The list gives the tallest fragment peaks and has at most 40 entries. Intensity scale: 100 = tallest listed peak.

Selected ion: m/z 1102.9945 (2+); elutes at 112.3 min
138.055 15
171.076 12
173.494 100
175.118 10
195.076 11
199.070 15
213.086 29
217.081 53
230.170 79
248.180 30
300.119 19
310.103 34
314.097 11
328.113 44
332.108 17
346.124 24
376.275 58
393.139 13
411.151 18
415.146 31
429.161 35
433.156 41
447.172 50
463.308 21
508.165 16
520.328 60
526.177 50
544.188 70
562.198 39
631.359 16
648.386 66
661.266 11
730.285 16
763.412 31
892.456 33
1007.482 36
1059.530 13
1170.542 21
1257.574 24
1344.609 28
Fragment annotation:
y1 +K[TMT6plex] 376.275
y2 +S 463.308
y3 +G 520.328
y4 +Q 648.386
y5 +D 763.412
y6 +E 892.456
y7 +D 1007.482
y8 +Y 1170.542
y9 +S 1257.574
y10 +S 1344.609
b3 +[Acetyl]-STD 346.124
b4 +T 447.172
b5 +D 562.198
b6 +V 661.266
y4-NH3 631.359
b2-H2O 213.086
b3-H2O 328.113
b4-H2O 429.161
b5-H2O 544.188
b7-H2O 730.285
internal TD-H2O 199.070
internal TD 217.081
internal DTD-H2O 314.097
internal DTD 332.108
internal TDTD 433.156
intact tag 230.170
Interpretation: [Acetyl]-STDTDVSLSSYDEDQGSK[TMT6plex]
P(correct): 0.99
Modifications: acetylation on the N-terminus and a TMT 6/10/11-plex tag on K18 | Formula: C87[13C]4H142N21[15N]O41 | Theoretical neutral mass: 2203.9807 Da | Precursor mass error: -2.9 ppm | Intensity explained: 71% | Backbone bonds with an ion: 14 of 17 | From protein: HIG1 hypoxia inducible domain family member 1A (HIGD1A, A0A8D0W5D7)

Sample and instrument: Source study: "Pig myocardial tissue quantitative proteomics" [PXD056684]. Sample species: Sus scrofa domesticus. Recorded for this sample: strain: Large White; material: myocardial tissue. Proteolysis was carried out with trypsin. Spectra from Orbitrap Fusion, fragmentation method HCD.